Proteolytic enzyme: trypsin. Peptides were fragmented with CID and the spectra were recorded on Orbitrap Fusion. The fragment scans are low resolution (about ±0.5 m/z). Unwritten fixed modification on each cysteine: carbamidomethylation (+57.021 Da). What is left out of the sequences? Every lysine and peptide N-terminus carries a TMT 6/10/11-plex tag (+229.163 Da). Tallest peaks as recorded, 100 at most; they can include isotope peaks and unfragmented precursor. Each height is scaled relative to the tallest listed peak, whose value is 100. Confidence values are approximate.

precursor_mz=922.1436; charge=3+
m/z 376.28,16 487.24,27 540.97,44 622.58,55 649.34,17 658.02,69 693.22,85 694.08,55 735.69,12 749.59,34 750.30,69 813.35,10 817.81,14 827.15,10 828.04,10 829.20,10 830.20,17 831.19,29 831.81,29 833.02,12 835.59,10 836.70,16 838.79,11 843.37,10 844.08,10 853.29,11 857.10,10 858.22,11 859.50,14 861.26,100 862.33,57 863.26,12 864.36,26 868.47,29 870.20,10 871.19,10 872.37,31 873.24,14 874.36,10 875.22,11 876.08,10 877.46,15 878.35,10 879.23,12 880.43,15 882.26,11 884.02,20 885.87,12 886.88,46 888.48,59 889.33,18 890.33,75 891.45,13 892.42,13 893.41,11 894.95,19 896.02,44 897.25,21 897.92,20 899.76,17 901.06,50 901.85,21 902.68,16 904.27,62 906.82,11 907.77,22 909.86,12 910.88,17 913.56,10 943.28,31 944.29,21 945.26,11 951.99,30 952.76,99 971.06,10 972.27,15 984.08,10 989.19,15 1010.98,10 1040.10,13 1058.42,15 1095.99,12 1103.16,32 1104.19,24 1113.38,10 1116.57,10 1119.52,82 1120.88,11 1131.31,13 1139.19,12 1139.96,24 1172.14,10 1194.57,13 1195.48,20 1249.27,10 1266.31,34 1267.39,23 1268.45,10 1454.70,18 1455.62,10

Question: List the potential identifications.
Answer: AADGNTALHYAALYNQPDCLK
Reliability: 99%
Other candidates: none in contention

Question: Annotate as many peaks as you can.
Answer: y5 (861.26); y6 (989.19); y7 (1103.16); y8 (1266.31); b7 (830.20); b8 (943.28); b9++ (540.97); b10++ (622.58); b12++ (693.22); b13++ (750.30); b14++ (831.19); b15++ (888.48); b16++ (952.76); b18++ (1058.42); y6-NH3 (972.27); b5 or b11++ (658.02); y5 isotope (862.33); b8 isotope (944.29); y7 isotope (1104.19); y8 isotope (1267.39)